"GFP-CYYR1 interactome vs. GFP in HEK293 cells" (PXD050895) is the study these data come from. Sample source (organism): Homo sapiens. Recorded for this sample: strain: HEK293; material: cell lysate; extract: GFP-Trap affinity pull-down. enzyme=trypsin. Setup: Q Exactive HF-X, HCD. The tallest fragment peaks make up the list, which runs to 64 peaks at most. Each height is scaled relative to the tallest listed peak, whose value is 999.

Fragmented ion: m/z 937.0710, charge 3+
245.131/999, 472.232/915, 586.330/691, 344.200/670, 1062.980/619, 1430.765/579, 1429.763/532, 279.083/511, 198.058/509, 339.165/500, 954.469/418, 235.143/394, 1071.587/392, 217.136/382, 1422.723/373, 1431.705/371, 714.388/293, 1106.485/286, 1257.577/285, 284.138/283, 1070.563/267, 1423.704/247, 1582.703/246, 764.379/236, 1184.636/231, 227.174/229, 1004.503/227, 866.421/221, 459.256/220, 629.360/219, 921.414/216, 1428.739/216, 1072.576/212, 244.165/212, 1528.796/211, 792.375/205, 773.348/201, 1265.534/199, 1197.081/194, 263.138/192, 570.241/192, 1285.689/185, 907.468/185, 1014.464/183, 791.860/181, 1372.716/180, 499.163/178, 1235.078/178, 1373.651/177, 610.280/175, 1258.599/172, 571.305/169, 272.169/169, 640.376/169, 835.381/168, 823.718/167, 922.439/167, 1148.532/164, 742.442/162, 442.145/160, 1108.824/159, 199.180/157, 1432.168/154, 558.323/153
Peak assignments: {"272.169": "y2", "279.083": "b2", "442.145": "b3", "472.232": "y4", "499.163": "b4", "571.305": "y5", "791.860": "y14++", "835.381": "y15++", "866.421": "y8", "921.414": "y17++", "1014.464": "y18++", "1062.980": "y19++", "1106.485": "y20++", "1257.577": "y11", "1582.703": "y14"}
Proposed peptides:
#1 MM(+15.99)YGVSPWGDSPIDFEDSAHVPCPR	60%
#2 M(+15.99)MYGVSPWGDSPIDFEDSAHVPCPR	40%
Same sequence; the site is what is uncertain.
From protein: Acetyl-CoA carboxylase 1 (ACACA, Q13085) | Precursor neutral mass: 2808.191 Da